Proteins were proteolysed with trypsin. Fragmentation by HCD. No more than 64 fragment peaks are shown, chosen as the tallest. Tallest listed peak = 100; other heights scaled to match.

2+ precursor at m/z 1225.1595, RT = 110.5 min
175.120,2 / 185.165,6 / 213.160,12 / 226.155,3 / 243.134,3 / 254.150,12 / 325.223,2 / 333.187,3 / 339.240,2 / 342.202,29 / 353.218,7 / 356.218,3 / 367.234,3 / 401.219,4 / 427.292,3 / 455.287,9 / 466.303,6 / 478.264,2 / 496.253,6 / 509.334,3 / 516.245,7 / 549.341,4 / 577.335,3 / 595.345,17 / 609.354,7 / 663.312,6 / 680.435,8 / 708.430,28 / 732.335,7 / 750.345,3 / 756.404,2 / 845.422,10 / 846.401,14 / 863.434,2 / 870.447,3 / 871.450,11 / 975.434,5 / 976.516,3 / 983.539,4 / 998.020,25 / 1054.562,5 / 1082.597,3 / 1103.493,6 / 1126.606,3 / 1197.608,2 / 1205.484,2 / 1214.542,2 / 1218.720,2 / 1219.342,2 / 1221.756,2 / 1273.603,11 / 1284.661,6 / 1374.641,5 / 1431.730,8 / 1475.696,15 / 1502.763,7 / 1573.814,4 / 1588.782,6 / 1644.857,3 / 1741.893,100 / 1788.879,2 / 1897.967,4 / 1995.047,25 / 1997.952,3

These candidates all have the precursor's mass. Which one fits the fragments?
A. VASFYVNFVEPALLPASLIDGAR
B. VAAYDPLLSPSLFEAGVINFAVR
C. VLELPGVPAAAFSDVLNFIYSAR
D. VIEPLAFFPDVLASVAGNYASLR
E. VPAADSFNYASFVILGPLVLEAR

Answer: C
Matched b and y fragment ions: 1 for A, 1 for B, 23 for C, 5 for D and 1 for E.

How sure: 99%
Assigned peaks: 175.120 y1 | 185.165 a2 | 213.160 b2 | 243.134 internal LE | 254.150 internal PGV | 333.187 y3 | 342.202 b3 | 356.218 internal LEL | 367.234 internal LPGV | 427.292 a4 | 455.287 b4 | 496.253 y4 | 609.354 b6 | 680.435 a7 | 708.430 b7 | 756.404 y6 | 870.447 y7 | 871.450 y16^2+ | 983.539 y8 | 998.020 y19^2+ | 1054.562 y20^2+ | 1082.597 y9 | 1284.661 y11 | 1431.730 y12 | 1502.763 y13 | 1573.814 y14 | 1644.857 y15 | 1741.893 y16 | 1897.967 y18 | 1995.047 y19